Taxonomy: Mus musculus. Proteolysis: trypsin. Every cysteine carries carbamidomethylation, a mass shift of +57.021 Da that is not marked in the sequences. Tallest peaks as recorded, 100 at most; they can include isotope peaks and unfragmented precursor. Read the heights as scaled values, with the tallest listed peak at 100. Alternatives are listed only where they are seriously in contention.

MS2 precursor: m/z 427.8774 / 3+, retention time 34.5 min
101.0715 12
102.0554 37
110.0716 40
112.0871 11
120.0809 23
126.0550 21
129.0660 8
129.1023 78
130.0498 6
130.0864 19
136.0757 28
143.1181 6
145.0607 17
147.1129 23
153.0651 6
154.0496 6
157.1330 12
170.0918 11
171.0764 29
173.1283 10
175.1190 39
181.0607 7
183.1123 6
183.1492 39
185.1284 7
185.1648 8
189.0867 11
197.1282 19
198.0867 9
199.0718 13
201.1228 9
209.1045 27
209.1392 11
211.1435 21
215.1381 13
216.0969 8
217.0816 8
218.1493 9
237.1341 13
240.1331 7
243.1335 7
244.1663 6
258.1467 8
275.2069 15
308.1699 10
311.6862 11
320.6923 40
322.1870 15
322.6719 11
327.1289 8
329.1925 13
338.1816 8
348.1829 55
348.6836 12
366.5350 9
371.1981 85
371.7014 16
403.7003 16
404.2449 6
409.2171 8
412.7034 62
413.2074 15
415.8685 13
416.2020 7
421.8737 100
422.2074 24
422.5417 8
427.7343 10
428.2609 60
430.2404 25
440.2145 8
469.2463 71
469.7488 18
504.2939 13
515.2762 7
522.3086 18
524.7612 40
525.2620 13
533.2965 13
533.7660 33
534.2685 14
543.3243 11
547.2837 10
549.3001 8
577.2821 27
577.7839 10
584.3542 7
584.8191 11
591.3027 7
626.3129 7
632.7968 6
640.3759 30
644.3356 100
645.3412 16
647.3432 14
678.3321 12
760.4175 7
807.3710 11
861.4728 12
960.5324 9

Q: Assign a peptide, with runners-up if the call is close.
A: QSELESNYRR [very high]

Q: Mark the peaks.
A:
175.1190: y1
348.1829: y5++
412.7034: y6++
469.2463: y7++
533.7660: y8++
577.2821: y9++
216.0969: b2
591.3027: y4-NH3
678.3321: y5-NH3
807.3710: y6-NH3
403.7003: y6-H2O++
524.7612: y8-H2O++
198.0867: b2-H2O
199.0718: b2-NH3
327.1289: b3-H2O
440.2145: b4-H2O
101.0715: a1
421.8737: precursor-H2O+++
102.0554: E immonium
112.0871: R-NH3 immonium
136.0757: Y immonium
348.6836: y5++ 13C
413.2074: y6++ 13C
422.2074: precursor-H2O+++ 13C
422.5417: precursor-H2O+++ 13C2
469.7488: y7++ 13C
525.2620: y8-H2O++ 13C
534.2685: y8++ 13C
577.7839: y9++ 13C

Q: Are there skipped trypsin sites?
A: The missed-cleavage count is 1, with no cut after R9.

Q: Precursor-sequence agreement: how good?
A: Expected m/z 427.8776; deviation -0.4 ppm.

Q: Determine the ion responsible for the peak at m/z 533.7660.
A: The m/z 533.7660 peak is y8++, meaning the last 8 residues (ELESNYRR), charge 2+.